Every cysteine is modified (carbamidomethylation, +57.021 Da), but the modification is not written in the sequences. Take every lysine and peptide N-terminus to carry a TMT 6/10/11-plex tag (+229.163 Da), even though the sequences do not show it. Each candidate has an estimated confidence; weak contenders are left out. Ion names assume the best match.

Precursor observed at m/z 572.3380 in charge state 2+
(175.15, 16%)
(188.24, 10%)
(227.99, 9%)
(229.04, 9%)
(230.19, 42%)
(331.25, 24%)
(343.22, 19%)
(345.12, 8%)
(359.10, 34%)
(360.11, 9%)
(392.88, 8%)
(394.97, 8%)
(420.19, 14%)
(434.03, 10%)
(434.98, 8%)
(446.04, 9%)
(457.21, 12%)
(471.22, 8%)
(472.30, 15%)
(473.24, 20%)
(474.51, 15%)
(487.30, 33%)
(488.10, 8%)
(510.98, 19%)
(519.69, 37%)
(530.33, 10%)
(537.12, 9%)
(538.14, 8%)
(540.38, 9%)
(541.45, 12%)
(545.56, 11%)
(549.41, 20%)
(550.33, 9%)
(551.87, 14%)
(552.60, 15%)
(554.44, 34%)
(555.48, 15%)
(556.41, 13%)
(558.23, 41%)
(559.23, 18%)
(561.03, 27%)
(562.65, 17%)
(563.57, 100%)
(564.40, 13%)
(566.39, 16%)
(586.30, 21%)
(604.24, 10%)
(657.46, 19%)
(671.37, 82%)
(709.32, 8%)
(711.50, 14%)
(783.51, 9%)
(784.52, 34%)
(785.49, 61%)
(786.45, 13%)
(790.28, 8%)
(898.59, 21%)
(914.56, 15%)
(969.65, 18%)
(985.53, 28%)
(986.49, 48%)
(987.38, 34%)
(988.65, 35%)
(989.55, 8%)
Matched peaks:
| m/z | ion |
|---|---|
| 175.15 | y1 |
| 473.24 | y4 |
| 586.30 | y5 |
| 657.46 | y6 |
| 785.49 | y7 |
| 359.10 | b1 |
| 487.30 | b2 |
| 558.23 | b3 |
| 671.37 | b4 |
| 784.52 | b5 |
| 898.59 | b6 |
| 969.65 | b7 |
| 343.22 | y3-NH3 |
| 540.38 | b3-H2O |
| 541.45 | b3-NH3 |
| 331.25 | a1 |
| 530.33 | a3 |
| 563.57 | prec-H2O²⁺ |
| 559.23 | b3 isotope |
| 786.45 | y7 isotope |
Suggested sequence: EQALLNAR, 0.99
Modified residues: only the fixed ones | Theoretical neutral mass: 1142.6611 Da | Precursor mass error: +0.3 ppm | Intensity explained: 47% | Source protein: Activating signal cointegrator 1 complex subunit 3 (ASCC3, Q8N3C0) | Species: Homo sapiens

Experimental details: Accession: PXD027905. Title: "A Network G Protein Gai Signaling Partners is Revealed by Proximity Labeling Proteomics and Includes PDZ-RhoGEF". This sample is of Homo sapiens origin. Cleaved with trypsin. These are CID spectra acquired on Orbitrap Fusion. Fragment masses are of low resolution, good to about 0.5 m/z.